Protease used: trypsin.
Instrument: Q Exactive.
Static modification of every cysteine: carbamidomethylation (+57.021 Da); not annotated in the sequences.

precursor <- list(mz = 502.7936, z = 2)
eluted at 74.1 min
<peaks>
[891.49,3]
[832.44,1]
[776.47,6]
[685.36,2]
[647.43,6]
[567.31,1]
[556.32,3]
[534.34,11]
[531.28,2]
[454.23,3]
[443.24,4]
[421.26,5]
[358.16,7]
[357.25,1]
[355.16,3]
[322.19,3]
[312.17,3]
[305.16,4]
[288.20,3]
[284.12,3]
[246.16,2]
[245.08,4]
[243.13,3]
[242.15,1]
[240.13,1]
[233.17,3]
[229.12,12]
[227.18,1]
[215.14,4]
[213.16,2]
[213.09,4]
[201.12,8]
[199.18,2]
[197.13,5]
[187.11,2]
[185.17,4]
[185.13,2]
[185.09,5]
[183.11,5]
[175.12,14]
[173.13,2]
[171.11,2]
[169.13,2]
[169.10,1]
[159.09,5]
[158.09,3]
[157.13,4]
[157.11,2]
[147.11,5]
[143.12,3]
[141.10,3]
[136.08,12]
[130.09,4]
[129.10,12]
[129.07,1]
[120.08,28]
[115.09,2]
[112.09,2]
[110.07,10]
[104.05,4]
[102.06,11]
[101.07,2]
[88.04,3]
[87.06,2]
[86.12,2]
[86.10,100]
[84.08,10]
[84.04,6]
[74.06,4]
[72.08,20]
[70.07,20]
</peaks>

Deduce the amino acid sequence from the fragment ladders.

From precursor m/z 502.7936 and charge 2+, the neutral mass comes to 1003.573 Da.

The y series goes from the C-terminus, and its starting value is water plus a proton (19.018):
y1 175.12: +156.10 = R
y2 322.19: +147.07 = F
y3 421.26: +99.07 = V
y4 534.34: +113.08 = L/I
y5 647.43: +113.09 = L/I
y6 776.47: +129.04 = E
y7 891.49: +115.02 = D
The gap from the last y ion to the whole peptide (MH+) is 113.09, which corresponds to L/I

Here is the b series, read from the N-terminus and starting from a proton (1.007):
b2 229.12: +228.11 = a gap (could be D + L/I, or E + V, or M + P, in either order)
b3 358.16: +129.04 = E

matched_peptide = LDEIIVFR; calculated_mass = 1003.570 Da. These steps cannot tell L from I.

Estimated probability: 99%
Marked peaks: [(72.08, "Imm-V"), (84.04, "Imm-E-H2O"), (86.10, "Imm-L/I"), (88.04, "Imm-D"), (102.06, "Imm-E"), (112.09, "Imm-R-NH3"), (120.08, "Imm-F"), (157.11, "y1-H2O"), (158.09, "y1-NH3"), (175.12, "y1"), (185.17, "int. IV-CO"), (199.18, "int. II-CO"), (201.12, "a2"), (213.16, "int. IV"), (215.14, "int. EI-CO"), (227.18, "int. II"), (229.12, "b2"), (243.13, "int. EI"), (245.08, "int. DE"), (305.16, "y2-NH3"), (322.19, "y2"), (358.16, "b3"), (421.26, "y3"), (534.34, "y4"), (647.43, "y5"), (776.47, "y6"), (891.49, "y7")]